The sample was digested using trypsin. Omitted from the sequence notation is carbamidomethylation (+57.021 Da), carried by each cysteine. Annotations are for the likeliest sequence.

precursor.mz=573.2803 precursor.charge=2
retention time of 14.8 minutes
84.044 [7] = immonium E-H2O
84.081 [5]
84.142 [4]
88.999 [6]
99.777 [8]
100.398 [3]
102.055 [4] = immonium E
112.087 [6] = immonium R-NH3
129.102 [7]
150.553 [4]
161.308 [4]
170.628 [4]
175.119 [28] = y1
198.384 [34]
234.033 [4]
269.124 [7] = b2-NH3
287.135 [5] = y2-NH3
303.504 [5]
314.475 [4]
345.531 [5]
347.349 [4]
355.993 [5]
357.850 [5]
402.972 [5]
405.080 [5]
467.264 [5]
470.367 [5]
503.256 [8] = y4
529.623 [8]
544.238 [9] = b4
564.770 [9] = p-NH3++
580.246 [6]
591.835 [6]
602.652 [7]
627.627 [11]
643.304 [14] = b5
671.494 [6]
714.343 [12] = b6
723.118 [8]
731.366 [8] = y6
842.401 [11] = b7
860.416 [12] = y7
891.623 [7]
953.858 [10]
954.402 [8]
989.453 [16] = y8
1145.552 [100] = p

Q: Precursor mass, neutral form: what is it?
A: First m/z − 1.00728, then × 2: 1144.546 Da.

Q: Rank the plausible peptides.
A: REEEVAQER [99%]

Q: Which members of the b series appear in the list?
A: b4, b5, b6 and b7.

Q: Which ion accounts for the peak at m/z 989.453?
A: The annotation at m/z 989.453 is y8, which stands for the last 8 residues (EEEVAQER), charge 1+.